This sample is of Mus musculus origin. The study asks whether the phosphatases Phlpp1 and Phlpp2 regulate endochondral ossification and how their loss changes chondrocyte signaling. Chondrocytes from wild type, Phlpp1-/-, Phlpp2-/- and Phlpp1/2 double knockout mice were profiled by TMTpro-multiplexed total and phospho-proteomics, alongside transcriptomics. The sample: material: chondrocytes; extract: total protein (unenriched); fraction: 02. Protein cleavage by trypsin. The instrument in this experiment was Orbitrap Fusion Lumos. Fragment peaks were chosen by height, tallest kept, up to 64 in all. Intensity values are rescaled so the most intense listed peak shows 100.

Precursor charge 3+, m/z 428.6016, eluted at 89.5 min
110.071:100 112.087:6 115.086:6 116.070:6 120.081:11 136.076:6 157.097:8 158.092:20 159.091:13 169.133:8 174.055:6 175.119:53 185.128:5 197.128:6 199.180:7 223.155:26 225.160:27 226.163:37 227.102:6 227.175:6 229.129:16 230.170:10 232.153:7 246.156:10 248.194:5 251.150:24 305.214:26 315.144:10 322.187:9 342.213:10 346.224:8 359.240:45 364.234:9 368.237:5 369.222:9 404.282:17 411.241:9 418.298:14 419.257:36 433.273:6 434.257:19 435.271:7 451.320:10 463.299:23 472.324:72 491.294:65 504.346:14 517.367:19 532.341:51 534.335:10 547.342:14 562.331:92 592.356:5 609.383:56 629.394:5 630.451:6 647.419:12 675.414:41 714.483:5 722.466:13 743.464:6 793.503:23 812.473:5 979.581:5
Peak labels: 175.119 y1, 246.156 y2, 359.240 y3, 472.324 y4, 609.383 y5, 722.466 y6, 793.503 y7, 491.294 b1, 562.331 b2, 675.414 b3, 812.473 b4, 158.092 y1-NH3, 229.129 y2-NH3, 342.213 y3-NH3, 592.356 y5-NH3, 463.299 a1, 534.335 a2, 647.419 a3, 185.128 internal AL, 199.180 internal IL-CO, 223.155 internal LH-CO, 227.175 internal IL, 251.150 internal LH, 322.187 internal ALH, 364.234 internal LHI, 435.271 internal ALHI, 110.071 H immonium, 112.087 R-NH3 immonium, 159.091 W immonium, 305.214 intact tag
Peptide matches:
- (+304.21)-WALHILAR [99%]
Calculated mass: 1282.7835 Da; Precursor mass error: -0.4 ppm; Matched intensity: 66%; Bond coverage: 7 of 7; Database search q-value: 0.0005; Protein: Importin-7 (Ipo7, Q9EPL8); Protein's organism: Mus musculus; Measured neutral mass: 1282.783 Da